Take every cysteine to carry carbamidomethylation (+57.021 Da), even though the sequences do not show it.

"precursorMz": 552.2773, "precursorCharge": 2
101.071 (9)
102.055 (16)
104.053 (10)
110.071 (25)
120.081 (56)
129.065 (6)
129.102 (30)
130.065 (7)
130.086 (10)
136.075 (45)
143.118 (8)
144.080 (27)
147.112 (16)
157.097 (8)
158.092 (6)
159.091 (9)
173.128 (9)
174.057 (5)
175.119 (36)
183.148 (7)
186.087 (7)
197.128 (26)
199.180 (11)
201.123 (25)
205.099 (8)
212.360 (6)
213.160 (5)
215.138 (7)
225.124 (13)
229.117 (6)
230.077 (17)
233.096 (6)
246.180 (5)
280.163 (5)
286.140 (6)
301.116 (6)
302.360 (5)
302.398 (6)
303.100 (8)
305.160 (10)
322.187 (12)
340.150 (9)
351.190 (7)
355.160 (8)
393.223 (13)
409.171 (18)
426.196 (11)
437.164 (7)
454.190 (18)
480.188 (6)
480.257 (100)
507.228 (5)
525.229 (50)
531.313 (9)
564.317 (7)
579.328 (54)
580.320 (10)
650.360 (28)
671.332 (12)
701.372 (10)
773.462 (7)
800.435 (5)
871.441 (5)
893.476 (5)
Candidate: (-17.03)-QLDNAVSAFR - firm
Calculated monoisotopic mass: 1102.5407 Da; Mass error: -0.6 ppm; Bond coverage: 8 of 9; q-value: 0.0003; Precursor neutral mass: 1102.540 Da; Order not shown by the fragments: Q1-L2
Fragment annotation: 101.071 Imm-Q | 120.081 Imm-F | 158.092 y1-NH3 | 175.119 y1 | 186.087 internal-NA | 197.128 a2 | 201.123 internal-LD-CO | 225.124 b2 | 229.117 internal-LD | 230.077 internal-DN | 301.116 internal-DNA | 305.160 y2-NH3 | 322.187 y2 | 340.150 b3 | 393.223 y3 | 426.196 a4 | 437.164 b4-NH3 | 454.190 b4 | 480.257 y4 | 525.229 b5 | 579.328 y5 | 650.360 y6

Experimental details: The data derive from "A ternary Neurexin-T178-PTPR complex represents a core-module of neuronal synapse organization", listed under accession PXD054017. The study covers Mus musculus and Rattus norvegicus. Protein cleavage by trypsin. Ions fragmented via HCD.